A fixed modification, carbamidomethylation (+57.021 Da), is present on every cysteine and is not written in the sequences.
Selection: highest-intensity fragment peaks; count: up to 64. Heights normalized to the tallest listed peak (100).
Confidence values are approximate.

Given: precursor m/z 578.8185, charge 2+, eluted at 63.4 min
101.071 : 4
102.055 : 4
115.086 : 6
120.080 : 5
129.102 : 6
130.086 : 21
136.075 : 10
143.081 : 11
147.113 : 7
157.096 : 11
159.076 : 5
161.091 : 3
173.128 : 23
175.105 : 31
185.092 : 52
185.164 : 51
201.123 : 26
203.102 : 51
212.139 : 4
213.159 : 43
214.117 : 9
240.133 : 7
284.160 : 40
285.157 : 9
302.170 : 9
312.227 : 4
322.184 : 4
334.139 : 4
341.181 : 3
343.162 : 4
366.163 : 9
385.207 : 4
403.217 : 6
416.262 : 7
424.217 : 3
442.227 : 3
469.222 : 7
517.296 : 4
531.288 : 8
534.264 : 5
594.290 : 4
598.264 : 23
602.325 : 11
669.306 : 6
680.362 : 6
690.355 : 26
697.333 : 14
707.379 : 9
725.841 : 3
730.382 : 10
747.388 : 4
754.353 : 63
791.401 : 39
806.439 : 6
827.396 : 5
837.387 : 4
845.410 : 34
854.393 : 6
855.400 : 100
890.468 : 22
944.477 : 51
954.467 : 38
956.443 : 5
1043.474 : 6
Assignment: VIVDQADGALR - 0.99
Modifications: none
Precursor error: -2.0 ppm
Explained intensity: 23%
Bond coverage: 6 of 10
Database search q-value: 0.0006
Residues the ladder does not order: V1-I2, G8-R11
Peak labels: 416.262 = y4 | 531.288 = y5 | 602.325 = y6 | 730.382 = y7 | 845.410 = y8 | 944.477 = y9 | 213.159 = b2 | 312.227 = b3 | 827.396 = y8-H2O | 185.164 = a2 | 343.162 = int. VDQ | 101.071 = imm. Q

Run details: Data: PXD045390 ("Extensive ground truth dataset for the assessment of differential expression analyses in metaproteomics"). Enzyme used for proteolysis: trypsin. Fragmentation: HCD; instrument: Orbitrap Exploris 480.